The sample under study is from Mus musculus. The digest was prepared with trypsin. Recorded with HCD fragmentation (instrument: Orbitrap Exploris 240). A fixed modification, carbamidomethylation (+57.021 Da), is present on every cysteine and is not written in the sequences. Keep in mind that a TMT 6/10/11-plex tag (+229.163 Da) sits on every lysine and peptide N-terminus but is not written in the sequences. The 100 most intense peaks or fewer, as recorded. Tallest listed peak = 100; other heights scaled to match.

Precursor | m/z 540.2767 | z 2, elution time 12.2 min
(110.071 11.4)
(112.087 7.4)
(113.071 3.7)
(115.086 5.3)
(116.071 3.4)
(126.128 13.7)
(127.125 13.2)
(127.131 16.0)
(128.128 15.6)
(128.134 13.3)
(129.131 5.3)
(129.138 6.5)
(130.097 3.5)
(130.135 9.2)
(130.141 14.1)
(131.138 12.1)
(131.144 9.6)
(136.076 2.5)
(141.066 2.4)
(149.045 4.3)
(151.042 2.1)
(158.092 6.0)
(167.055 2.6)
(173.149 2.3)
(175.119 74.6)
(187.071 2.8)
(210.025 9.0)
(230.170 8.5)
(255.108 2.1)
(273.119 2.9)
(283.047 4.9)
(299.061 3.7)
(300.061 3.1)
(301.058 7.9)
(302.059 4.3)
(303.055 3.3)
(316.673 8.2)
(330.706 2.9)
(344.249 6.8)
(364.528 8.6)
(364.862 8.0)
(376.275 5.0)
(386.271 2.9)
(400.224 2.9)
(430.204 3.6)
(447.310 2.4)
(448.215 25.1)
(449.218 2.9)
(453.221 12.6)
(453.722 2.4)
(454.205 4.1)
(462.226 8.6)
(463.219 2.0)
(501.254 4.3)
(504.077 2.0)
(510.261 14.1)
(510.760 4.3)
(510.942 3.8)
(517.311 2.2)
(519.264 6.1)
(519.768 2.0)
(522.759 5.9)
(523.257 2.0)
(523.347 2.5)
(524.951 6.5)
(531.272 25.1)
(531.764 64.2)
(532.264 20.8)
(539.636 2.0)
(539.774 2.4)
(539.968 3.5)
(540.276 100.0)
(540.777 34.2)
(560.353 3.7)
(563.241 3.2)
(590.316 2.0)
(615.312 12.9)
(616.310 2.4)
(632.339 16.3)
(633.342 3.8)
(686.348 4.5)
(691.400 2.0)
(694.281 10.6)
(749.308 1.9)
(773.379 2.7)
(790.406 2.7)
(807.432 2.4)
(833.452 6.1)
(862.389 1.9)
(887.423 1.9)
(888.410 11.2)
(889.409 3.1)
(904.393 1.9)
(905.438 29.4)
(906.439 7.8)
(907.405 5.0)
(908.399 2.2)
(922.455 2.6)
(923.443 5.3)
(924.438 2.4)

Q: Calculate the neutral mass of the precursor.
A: That works out to 1078.539 Da: (m/z − 1.00728) × 2.

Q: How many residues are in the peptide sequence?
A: 7 amino acid residues.

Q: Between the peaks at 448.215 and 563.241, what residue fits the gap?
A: The match is aspartate (D): gap 115.026, residue mass 115.027.

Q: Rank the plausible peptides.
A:
1) RMDASDR 0.95

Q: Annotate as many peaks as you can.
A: imm(R-17) 112.087; tag reporter 126.128; tag reporter 127.125; tag reporter 127.131; tag reporter 128.128; tag reporter 128.134; tag reporter 129.131; tag reporter 129.138; tag reporter 130.135; tag reporter 130.141; tag reporter 131.138; tag reporter 131.144; y1-17 158.092; y1 175.119; int(DA) 187.071; cleaved tag 230.170; y2-17 273.119; b1 386.271; y4-18 430.204; y4 448.215; y4 13C 449.218; b6^2 453.221; b6^2 13C 453.722; b2 517.311; prec-18^2 531.272; prec-17^2 531.764; prec-17^2 13C 532.264; prec^2 540.276; prec^2 13C 540.777; y5 563.241; b3-17 615.312; b3-17 13C 616.310; b3 632.339; b3 13C 633.342; b4-17 686.348; y6 694.281; b5-17 773.379; b5 790.406; b6-18 887.423; b6-17 888.410; b6-17 13C 889.409; b6 905.438; b6 13C 906.439

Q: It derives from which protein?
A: Aldehyde dehydrogenase, mitochondrial (Aldh2, P47738), residues 97 to 103.

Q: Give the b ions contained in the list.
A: b1, b2, b3, b5 and b6.

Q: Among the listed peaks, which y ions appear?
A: y1, y4, y5 and y6.

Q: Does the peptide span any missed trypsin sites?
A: The peptide has 1, after R1.